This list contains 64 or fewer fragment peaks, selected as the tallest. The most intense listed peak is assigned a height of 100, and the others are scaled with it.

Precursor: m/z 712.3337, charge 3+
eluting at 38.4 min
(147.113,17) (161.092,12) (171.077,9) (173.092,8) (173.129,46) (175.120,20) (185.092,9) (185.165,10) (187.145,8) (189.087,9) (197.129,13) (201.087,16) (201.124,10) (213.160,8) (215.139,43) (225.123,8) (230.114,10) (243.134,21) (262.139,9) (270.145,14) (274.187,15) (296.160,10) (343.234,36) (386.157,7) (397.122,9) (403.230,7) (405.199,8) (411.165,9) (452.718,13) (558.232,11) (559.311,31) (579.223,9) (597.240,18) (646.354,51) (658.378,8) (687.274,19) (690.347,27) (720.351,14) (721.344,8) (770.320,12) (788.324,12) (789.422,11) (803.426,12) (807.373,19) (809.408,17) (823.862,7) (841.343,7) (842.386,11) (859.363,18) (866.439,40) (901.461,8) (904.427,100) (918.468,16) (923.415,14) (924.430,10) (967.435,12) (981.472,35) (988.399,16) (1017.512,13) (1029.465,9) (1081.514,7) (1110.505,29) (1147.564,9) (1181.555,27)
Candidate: HGTDFETAETQEMVSEPVK [fairly high, 90%]
Mods: none | Cleavages seen: 12 of 18
Assignments: 147.113 y1, 343.234 y3, 559.311 y5, 658.378 y6, 789.422 y7, 918.468 y8, 1147.564 y10, 411.165 b4, 558.232 b5, 687.274 b6, 788.324 b7, 859.363 b8, 988.399 b9, 770.320 b7-H2O, 841.343 b8-H2O

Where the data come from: Peptides were generated by digestion with trypsin. Fragmentation = HCD.